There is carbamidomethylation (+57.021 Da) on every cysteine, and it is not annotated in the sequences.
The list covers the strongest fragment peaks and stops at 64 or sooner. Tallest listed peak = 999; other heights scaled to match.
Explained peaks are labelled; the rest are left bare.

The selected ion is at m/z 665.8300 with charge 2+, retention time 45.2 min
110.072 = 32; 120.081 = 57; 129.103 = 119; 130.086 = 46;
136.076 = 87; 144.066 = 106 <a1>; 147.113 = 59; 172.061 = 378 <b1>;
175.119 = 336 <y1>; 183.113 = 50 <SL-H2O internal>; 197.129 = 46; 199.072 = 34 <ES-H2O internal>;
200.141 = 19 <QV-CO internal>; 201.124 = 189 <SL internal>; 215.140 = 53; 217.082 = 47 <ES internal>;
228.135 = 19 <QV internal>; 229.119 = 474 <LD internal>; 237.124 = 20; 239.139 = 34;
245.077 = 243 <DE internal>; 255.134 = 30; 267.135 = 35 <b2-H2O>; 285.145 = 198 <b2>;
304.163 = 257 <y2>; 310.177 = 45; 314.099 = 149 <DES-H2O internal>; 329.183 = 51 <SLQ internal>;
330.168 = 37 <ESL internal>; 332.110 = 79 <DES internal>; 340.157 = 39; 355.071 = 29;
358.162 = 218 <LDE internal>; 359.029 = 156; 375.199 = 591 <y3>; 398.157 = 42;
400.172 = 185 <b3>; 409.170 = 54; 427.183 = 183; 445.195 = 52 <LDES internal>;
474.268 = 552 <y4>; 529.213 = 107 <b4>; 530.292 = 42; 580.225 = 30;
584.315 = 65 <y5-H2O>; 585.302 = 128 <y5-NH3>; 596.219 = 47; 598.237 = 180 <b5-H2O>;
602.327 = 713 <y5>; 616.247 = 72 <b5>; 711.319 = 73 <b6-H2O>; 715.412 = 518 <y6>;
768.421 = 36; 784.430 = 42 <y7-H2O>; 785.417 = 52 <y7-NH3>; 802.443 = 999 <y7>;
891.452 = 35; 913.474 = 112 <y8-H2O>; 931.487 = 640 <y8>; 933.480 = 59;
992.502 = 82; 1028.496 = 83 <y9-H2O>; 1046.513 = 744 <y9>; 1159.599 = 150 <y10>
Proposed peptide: [Acetyl]-ELDESLQVAER [99%]
Calculated mass: 1329.6412 Da; Precursor error: +3.2 ppm; Backbone bonds with an ion: 10 of 10; Protein match: Clusterin (CLU, P10909); Species: Homo sapiens; Stretches of unproven order: none

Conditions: Taxonomy: Homo sapiens. Peptides were produced with trypsin as the protease. Fragment ions were generated by HCD.